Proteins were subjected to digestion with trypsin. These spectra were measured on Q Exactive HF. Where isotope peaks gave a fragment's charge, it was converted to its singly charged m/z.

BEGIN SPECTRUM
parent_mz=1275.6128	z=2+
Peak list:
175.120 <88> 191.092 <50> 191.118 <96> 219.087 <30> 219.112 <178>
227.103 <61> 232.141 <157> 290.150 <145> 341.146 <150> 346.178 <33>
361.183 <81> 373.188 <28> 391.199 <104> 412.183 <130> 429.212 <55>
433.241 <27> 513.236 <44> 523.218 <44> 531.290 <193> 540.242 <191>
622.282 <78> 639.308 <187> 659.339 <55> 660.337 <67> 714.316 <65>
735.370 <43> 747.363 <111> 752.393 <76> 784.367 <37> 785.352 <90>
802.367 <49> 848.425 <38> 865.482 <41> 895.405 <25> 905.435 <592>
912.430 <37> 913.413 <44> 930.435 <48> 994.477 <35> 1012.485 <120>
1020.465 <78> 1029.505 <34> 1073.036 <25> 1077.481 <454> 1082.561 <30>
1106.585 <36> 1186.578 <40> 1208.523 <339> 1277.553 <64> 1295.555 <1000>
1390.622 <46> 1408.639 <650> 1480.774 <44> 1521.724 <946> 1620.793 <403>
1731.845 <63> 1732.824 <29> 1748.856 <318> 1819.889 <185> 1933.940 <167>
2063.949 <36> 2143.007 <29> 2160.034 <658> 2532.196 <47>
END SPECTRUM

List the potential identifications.
AFATPENAQVLLSMGDGTSEGIEGR (prob. 0.99)

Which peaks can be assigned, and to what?
y1 at 175.12, y2 at 232.14, y3 at 361.18, y5 at 531.29, y6 at 660.34, y7 at 747.36, y9 at 905.44, y10 at 1020.47, y11 at 1077.48, y12 at 1208.52, y13 at 1295.56, y14 at 1408.64, y15 at 1521.72, y16 at 1620.79, y17 at 1748.86, y18 at 1819.89, y19 at 1933.94, y21 at 2160.03, b2 at 219.11, b3 at 290.15, b4 at 391.20, b8 at 802.37, b9 at 930.44, b10 at 1029.51, y13-18 at 1277.55, y14-18 at 1390.62, y21-17 at 2143.01, b4-18 at 373.19, b7-17 at 714.32, b8-18 at 784.37, b8-17 at 785.35, b9-18 at 912.43, b9-17 at 913.41, b10-17 at 1012.49, a2 at 191.12, int PE at 227.10, int PEN at 341.15, int PENA at 412.18, int PENAQ at 540.24, int PENAQV at 639.31

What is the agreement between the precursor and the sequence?
Calc. m/z 1275.6107, error +1.7 ppm.

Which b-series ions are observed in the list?
b2, b3, b4, b8, b9 and b10.